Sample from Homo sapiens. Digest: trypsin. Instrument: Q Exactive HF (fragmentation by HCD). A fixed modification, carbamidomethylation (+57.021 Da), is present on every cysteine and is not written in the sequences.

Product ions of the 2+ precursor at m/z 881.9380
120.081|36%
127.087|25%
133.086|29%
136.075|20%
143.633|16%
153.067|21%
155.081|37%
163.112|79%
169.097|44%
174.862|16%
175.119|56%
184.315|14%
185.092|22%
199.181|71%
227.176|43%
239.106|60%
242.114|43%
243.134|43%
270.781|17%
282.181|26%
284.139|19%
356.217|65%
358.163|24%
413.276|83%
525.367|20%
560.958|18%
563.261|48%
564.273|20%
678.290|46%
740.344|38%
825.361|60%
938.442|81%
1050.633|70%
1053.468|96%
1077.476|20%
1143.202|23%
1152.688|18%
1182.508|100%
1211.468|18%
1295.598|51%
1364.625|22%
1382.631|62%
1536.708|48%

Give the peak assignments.
y(1): 175.12
y(4): 563.26
y(5): 678.29
y(6): 825.36
y(7): 938.44
y(8): 1053.47
y(9): 1182.51
y(10): 1295.60
y(11): 1382.63
y(12)^2+: 740.34
y(13): 1536.71
b(2): 227.18
y(11)-18: 1364.63
a(2): 199.18
internal-GP-28: 127.09
internal-GP: 155.08
internal-PS: 185.09
internal-GPS: 242.11
internal-LE: 243.13
internal-LED: 358.16
Imm-F: 120.08

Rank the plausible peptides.
LLGPSLEDLFDLCDR - 99%

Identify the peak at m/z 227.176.
Ion: b(2). m/z: 227.176. Corresponds to the first 2 residues (LL), charge 1+.